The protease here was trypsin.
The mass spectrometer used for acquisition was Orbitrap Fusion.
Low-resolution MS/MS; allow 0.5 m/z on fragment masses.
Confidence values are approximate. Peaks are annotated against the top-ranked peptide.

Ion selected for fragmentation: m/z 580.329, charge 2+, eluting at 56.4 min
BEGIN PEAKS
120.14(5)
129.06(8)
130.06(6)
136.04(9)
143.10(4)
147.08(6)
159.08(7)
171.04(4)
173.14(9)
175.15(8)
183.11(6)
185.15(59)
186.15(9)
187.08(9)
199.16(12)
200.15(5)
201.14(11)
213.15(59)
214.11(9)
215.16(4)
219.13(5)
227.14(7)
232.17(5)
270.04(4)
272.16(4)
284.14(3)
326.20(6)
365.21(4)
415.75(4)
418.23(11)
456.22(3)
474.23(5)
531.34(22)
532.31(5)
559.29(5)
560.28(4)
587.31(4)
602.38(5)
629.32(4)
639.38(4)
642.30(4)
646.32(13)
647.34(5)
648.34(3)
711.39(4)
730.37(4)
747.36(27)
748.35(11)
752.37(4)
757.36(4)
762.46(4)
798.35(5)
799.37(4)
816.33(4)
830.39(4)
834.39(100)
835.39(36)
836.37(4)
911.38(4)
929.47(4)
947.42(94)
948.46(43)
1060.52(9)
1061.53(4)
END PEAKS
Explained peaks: 834.39 (y7) | 947.42 (y8) | 213.15 (b2) | 185.15 (a2) | 948.46 (y8 iso1) | 835.39 (y7 iso1) | 747.36 (y6) | 531.34 (y4) | 646.32 (y5) | 748.35 (y6 iso1) | 418.23 (y3) | 1060.52 (y9) | 175.15 (y1) | 159.08 (immonium W) | 326.20 (b3) | 532.31 (y4 iso1) | 232.17 (y2) | 474.23 (y8^2+) | 647.34 (y5 iso1) | 929.47 (y8-18) | 1061.53 (y9 iso1) | 816.33 (y7-18) | 730.37 (y6-17)
First choice: VLISTDLWGR
Estimated confidence: 99%
Modifications: none; Intensity explained: 72%; Bond coverage: 9 of 9; Residues the ladder does not order: none